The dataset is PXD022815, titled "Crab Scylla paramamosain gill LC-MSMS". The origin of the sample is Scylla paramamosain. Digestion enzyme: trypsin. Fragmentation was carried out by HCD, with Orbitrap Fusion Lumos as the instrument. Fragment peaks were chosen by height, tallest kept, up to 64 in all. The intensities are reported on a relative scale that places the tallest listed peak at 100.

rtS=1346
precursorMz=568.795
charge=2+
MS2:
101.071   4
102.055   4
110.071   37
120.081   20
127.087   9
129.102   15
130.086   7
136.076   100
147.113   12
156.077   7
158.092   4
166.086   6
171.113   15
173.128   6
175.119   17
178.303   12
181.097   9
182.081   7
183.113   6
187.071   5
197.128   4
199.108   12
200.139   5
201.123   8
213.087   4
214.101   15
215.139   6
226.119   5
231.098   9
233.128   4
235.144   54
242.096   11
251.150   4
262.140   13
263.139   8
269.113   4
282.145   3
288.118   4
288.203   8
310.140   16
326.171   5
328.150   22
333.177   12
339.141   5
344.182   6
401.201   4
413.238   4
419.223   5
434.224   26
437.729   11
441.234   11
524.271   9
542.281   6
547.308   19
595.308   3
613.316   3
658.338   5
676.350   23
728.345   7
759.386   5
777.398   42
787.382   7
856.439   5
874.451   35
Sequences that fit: {"VYPTELTADK": 0.99}
Modified residues: none
Theoretical neutral mass: 1135.5761 Da
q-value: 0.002
Labelled peaks:
mz,ion
102.055,immonium E
129.102,y1-H2O
130.086,y1-NH3
136.076,immonium Y
147.113,y1
171.113,internal PT-CO
181.097,internal PT-H2O
187.071,internal AD
197.128,internal LT-H2O
199.108,internal PT
213.087,internal TE-H2O
215.139,internal LT
231.098,internal TE
235.144,a2
262.140,y2
263.139,b2
288.118,internal TAD
310.140,internal PTE-H2O
326.171,internal TEL-H2O
328.150,internal PTE
333.177,y3
344.182,internal TEL
401.201,internal LTAD
434.224,y4
437.729,y8^2
441.234,internal PTEL
542.281,internal PTELT
547.308,y5
613.316,internal PTELTA
658.338,y6-H2O
676.350,y6
759.386,y7-H2O
777.398,y7
856.439,y8-H2O
874.451,y8